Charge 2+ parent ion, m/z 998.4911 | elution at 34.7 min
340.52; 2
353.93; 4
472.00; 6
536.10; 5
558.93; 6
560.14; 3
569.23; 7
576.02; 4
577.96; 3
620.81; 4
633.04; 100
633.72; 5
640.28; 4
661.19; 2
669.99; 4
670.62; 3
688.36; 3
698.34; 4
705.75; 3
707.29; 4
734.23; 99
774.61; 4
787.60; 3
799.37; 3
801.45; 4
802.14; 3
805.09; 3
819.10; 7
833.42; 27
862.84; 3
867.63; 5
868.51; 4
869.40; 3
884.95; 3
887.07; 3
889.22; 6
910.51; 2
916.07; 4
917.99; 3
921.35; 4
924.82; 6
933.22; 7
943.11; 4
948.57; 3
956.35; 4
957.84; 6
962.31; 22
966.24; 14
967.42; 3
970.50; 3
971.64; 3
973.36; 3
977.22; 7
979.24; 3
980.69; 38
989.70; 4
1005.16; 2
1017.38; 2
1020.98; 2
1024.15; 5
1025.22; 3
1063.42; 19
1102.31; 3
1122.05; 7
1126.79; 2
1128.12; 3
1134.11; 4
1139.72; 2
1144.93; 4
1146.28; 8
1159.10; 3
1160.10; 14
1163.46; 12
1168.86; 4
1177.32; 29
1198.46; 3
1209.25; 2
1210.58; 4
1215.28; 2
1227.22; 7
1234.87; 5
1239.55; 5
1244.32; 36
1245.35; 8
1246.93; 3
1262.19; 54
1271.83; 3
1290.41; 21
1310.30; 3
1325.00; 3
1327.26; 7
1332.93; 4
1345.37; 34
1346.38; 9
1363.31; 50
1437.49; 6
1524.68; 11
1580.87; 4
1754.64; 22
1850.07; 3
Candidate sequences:
1) IQDDSFLNTEVTPEM[Oxidation]LK - very high
Modified residues: oxidation on M15
Precursor mass error: +8.5 ppm
Share of listed intensity explained: 64%
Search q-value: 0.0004
Source protein: Chorismate synthase (aroC, A0A2T5IN05)
Precursor neutral mass: 1994.968 Da
Residues the ladder does not order: I1-Q2, E14-K17
Ion assignments:
- 472.00: b4
- 536.10: y4
- 558.93: b5
- 633.04: y5
- 734.23: y6
- 802.14: b7-NH3
- 819.10: b7
- 833.42: y7
- 933.22: b8
- 962.31: y8
- 1017.38: b9-NH3
- 1063.42: y9
- 1146.28: b10-NH3
- 1163.46: b10
- 1177.32: y10
- 1244.32: b11-H2O
- 1262.19: b11
- 1290.41: y11
- 1345.37: b12-H2O
- 1346.38: b12-H2O+i
- 1363.31: b12
- 1437.49: y12
- 1524.68: y13
- 1754.64: y15

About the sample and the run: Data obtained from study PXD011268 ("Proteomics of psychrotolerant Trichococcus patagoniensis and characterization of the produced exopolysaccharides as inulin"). The origin of the sample is Trichococcus patagoniensis. Sample details: strain: DSM 18806T; material: cells; treatment: growth at 0 °C; extract: French press lysate, in-gel tryptic digest; fraction: gel slice c. The proteins underwent trypsin digestion. Acquisition details: instrument LTQ Orbitrap, fragmentation CID. Expect fragment mass errors of up to 0.5 m/z.